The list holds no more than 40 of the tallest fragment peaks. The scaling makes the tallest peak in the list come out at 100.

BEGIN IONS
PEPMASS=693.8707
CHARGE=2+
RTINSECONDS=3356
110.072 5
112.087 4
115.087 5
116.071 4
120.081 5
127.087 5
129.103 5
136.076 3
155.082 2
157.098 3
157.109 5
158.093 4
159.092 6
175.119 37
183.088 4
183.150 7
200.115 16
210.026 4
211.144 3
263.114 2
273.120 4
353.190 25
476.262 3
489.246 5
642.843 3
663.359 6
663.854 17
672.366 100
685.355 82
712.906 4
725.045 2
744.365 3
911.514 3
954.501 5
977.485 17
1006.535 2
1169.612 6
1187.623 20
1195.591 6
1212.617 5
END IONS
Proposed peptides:
* [+43.0058]-RPLPSLFGWDR	0.40
Neutral mass: 1385.727 Da
Annotation: {"y1": 175.119, "y8": 977.485, "y8++": 489.246, "y10": 1187.623, "b1": 200.115, "b8": 911.514, "b10": 1212.617, "y1-H2O": 157.109, "y1-NH3": 158.093, "y2-NH3": 273.120, "y10-H2O": 1169.612, "b10-NH3": 1195.591, "p-NH3++": 685.355, "int PL-CO": 183.150, "int PL": 211.144, "Imm-R-NH3": 112.087, "Imm-F": 120.081, "Imm-W": 159.092}

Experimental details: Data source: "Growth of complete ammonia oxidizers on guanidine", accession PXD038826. This sample is of Candidatus Nitrospira inopinata origin. The enzyme used for digestion was trypsin. Spectra from Q Exactive HF, fragmentation method HCD.